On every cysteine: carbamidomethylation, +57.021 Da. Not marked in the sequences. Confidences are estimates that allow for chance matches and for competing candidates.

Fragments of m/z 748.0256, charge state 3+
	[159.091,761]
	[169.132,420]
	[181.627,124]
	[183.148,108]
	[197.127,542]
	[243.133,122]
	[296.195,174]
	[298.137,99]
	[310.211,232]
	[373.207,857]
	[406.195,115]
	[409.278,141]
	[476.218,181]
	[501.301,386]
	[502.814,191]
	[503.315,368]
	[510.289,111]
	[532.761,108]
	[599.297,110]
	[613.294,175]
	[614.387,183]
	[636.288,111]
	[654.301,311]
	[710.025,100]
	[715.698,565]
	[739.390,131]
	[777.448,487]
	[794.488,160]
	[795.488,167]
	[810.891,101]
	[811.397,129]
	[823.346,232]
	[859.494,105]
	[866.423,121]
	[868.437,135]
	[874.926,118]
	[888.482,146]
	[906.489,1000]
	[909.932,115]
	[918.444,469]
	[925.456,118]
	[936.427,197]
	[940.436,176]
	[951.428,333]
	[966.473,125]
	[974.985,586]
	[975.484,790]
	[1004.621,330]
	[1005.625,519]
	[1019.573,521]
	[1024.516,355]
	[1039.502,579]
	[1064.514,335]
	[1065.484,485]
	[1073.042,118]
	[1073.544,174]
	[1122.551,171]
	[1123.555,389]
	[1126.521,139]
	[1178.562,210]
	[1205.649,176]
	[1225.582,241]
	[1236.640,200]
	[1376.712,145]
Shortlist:
1. VHGSSWPAELIELCQMADAK (90%)
PTMs: only the fixed ones
Calculated mass: 2241.0558 Da
Bonds covered: 6 of 19
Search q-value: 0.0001
Source protein: Histone deacetylase HOS3 (HOS3, Q02959)
Protein positions: 113-132
Annotated peaks:
| m/z | ion |
|---|---|
| 159.09 | immonium W |
| 476.22 | b9++ |
| 532.76 | b10++ |
| 636.29 | b6-H2O |
| 654.30 | b6 |
| 823.35 | y7 |
| 936.43 | y8 |
| 951.43 | b9 |
| 1064.51 | b10 |
| 1065.48 | y9 |
| 1178.56 | y10 |
Probably co-isolated: VPVLSQDEGNWLEYLKPEK (3+, m/z 748.72): b2 197.13, b3 296.20, y3 373.21, b4 409.28, y4 501.30, y5 614.39, y6 777.45, b8 868.44, y7 906.49, b9 925.46, y8 1019.57, b10 1039.50, y9 1205.65, b11 1225.58, y11 1376.71

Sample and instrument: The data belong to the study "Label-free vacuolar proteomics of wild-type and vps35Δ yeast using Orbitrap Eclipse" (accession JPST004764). This sample is of Saccharomyces cerevisiae origin. Vacuole isolation from stationary-phase cells; digestion with the Preomics iST kit; label-free DDA on an Orbitrap Eclipse with FAIMS (-45/-65 V); Proteome Discoverer search against UniProt yeast, 1% FDR. The sample: strain: BY4741; material: isolated vacuoles; genotype: vps35 deletion; time: stationary phase. The peptides result from digestion with trypsin. Run on Orbitrap Eclipse, fragmented with HCD.